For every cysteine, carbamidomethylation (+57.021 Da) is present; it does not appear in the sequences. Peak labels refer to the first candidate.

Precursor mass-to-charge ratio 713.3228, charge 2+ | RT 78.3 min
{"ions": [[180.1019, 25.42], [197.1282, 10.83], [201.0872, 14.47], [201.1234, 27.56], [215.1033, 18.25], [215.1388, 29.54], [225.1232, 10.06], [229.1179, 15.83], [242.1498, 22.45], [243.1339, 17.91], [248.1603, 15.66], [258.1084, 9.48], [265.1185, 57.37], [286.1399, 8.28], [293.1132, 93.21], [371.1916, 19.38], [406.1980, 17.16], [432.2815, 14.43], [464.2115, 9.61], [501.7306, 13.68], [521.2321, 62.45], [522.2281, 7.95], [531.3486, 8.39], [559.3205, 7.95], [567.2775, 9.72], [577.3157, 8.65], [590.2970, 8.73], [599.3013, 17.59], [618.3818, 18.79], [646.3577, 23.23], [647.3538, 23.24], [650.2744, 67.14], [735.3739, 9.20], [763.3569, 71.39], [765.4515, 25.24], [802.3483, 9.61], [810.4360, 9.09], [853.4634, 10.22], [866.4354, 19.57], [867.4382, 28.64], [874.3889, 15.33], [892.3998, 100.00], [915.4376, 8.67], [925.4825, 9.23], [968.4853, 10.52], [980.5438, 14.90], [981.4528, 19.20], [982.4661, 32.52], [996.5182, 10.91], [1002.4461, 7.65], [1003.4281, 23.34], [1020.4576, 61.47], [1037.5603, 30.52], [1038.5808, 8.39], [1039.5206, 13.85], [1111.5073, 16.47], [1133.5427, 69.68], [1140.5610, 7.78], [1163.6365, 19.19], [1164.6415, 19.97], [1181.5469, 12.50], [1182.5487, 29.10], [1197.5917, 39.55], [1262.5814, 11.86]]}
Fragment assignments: 464.2115 is y4+, 521.2321 is y5+, 650.2744 is y6+, 763.3569 is y7+, 892.3998 is y8+, 1020.4576 is y9+, 1133.5427 is y10+, 567.2775 is y10++, 1262.5814 is y11+, 293.1132 is b2+, 406.1980 is b3+, 874.3889 is y8-H2O+, 1002.4461 is y9-H2O+, 1003.4281 is y9-NH3+, 501.7306 is y9-H2O++, 265.1185 is a2+, 215.1388 is internal EL-CO, 225.1232 is internal EL-H2O, 242.1498 is internal LQ, 243.1339 is internal EL, 258.1084 is internal QQ[+0.9840], 371.1916 is internal ELQ
Candidates, best first:
1. YELQQ[+0.9840]LEGSSDR (highly likely, 90%)
Mods: deamidation on Q5 | Monoisotopic mass: 1424.6420 Da | Mass error: -7.6 ppm | Source protein: DNA repair protein RAD50 (RAD50, Q92878) | Residues: 462-473 | Protein's organism: Homo sapiens | Observed mass: 1424.631 Da | Residues the ladder does not order: S9-R12

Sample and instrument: The specimen is from Homo sapiens. Sample details: run type: fraction series; material: cell lysate tryptic digest; method: 2D SCX-RP UHPLC-MS/MS, long gradients; fraction: SCX 10 mM salt step. The digestion used trypsin. The peptide ions were fragmented by HCD.